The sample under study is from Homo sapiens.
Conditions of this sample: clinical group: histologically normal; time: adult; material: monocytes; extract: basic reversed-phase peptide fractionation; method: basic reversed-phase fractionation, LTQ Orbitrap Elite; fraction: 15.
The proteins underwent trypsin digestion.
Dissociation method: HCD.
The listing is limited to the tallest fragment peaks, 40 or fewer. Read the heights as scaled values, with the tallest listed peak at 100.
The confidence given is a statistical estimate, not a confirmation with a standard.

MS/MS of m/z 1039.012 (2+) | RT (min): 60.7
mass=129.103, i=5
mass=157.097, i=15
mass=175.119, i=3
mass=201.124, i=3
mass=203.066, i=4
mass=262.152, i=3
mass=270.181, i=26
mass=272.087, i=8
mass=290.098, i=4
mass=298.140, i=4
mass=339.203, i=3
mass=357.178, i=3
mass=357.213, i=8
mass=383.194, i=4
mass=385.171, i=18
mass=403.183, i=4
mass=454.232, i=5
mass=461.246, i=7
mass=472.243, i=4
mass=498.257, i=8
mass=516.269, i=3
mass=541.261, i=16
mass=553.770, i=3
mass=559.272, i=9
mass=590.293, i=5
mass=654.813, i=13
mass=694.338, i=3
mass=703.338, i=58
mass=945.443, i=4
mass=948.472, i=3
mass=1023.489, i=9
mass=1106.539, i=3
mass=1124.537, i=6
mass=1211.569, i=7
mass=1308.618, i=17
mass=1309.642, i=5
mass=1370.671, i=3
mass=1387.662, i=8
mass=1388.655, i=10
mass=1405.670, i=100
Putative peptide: (carb)-LLSDSLPPSTGTFQEAQSR
Estimated confidence: 99%
Mods: carbamylation on the N-terminus | Intensity explained: 87% | Order not shown by the fragments: G11-Q14, A16-Q17
Marked peaks: 175.119 -> y1+; 262.152 -> y2+; 461.246 -> y4+; 590.293 -> y5+; 1023.489 -> y9+; 1124.537 -> y10+; 1211.569 -> y11+; 1308.618 -> y12+; 654.813 -> y12++; 1405.670 -> y13+; 703.338 -> y13++; 157.097 -> b1+; 270.181 -> b2+; 357.213 -> b3+; 472.243 -> b4+; 559.272 -> b5+; 553.770 -> y10-H2O++; 1387.662 -> y13-H2O+; 1388.655 -> y13-NH3+; 694.338 -> y13-H2O++; 339.203 -> b3-H2O+; 454.232 -> b4-H2O+; 541.261 -> b5-H2O+; 129.103 -> a1+; 201.124 -> int(LS); 203.066 -> int(SD); 272.087 -> int(SDS-H2O); 290.098 -> int(SDS); 383.194 -> int(PPST); 403.183 -> int(LSDS)